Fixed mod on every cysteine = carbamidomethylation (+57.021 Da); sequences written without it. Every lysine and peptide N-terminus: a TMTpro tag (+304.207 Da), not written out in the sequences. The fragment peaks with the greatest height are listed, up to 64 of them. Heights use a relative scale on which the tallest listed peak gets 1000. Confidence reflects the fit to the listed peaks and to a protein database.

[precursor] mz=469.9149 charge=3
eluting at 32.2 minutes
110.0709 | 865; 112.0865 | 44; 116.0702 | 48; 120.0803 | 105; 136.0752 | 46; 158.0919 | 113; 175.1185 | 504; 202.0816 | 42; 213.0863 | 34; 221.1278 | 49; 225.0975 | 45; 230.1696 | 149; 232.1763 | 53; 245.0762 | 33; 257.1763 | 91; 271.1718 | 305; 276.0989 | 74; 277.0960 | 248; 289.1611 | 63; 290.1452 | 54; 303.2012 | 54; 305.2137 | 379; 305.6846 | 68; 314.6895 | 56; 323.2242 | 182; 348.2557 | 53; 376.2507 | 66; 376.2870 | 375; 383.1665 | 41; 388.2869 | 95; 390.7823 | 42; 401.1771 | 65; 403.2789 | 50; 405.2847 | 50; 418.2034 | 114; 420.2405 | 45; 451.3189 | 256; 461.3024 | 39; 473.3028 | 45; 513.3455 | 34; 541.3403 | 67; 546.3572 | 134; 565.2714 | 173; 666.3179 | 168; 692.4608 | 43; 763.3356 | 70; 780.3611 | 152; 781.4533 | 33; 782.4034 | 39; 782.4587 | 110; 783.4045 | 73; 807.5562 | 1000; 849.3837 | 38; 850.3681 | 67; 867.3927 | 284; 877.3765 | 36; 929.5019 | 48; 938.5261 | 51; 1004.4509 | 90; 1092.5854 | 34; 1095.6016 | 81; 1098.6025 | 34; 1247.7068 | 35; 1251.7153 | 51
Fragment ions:
mz,ion
175.1185,y_1
290.1452,y_2
418.2034,y_3
565.2714,y_4
666.3179,y_5
780.3611,y_6
867.3927,y_7
1004.4509,y_8
541.3403,b_2
271.1718,b_2(2+)
314.6895,b_3(2+)
158.0919,y_1-NH3
401.1771,y_3-NH3
763.3356,y_6-NH3
849.3837,y_7-H2O
850.3681,y_7-NH3
305.6846,b_3-H2O(2+)
376.2870,a_1
513.3455,a_2
202.0816,int. SN
225.0975,int. HS
110.0709,immonium H
112.0865,immonium R-NH3
120.0803,immonium F
305.2137,tag ion
Possible peptides:
1. VHSNTFQDR - 99%
Modified residues: only the fixed ones; Calculated monoisotopic mass: 1406.7227 Da; Error: +0.1 ppm; Cleavages seen: 8 of 8; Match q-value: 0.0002; Source protein: Elongin-A (Eloa, Q8CB77); Position in protein: 212-220; Species: Mus musculus; Measured neutral mass: 1406.723 Da

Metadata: In terms of species, the sample is from Mus musculus. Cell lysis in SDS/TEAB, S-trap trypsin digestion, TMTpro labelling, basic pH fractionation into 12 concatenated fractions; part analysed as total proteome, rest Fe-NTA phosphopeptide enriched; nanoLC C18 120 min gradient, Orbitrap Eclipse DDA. Sample conditions: material: chondrocytes; extract: total protein (unenriched); fraction: 11. enzyme=trypsin.